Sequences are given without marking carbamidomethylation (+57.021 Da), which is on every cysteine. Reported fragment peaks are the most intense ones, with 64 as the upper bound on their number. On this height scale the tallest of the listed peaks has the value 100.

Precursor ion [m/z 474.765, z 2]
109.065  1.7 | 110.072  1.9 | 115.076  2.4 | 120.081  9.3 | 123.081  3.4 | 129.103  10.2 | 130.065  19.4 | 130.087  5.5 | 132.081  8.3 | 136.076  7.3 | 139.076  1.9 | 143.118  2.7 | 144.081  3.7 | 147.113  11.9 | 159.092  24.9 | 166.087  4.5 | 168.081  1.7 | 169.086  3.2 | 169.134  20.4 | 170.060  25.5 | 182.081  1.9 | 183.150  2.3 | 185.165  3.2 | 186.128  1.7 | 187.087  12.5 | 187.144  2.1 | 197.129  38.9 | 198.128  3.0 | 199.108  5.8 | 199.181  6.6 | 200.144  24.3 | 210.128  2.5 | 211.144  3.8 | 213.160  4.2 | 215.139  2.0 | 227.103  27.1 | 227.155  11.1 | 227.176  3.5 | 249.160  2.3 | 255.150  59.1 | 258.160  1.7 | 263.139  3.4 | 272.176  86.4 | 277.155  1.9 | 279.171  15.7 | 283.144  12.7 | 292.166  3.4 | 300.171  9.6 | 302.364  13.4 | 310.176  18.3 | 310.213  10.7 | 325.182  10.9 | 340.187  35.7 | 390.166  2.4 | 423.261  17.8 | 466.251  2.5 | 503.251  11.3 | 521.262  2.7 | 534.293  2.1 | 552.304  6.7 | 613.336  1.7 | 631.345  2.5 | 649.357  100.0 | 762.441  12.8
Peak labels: y1-H2O (129.103), y1-NH3 (130.087), immonium Y (136.076), y1 (147.113), immonium W (159.092), LP-CO internal (183.150), PE-CO internal (199.108), LP internal (211.144), PE internal (227.103), LY-CO internal (249.160), a2 (272.176), LY internal (277.155), y2-H2O (292.166), b2 (300.171), y2 (310.176), y5++ (325.182), LPE internal (340.187), y3 (423.261), precursor-NH3++ (466.251), PELY internal (503.251), y4-H2O (534.293), y4 (552.304), y5-H2O (631.345), y5 (649.357), y6 (762.441)
Sequence: WLPELYK (confidence 0.99)
Formula: C48H69N9O11; Share of listed intensity explained: 55%; Bonds covered: 6 of 6; Residues whose order the peaks leave open: none

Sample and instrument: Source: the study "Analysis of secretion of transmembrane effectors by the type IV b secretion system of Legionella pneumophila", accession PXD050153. Organism(s): Legionella pneumophila. The proteins underwent trypsin digestion. Instrument = Q Exactive; fragmentation = HCD.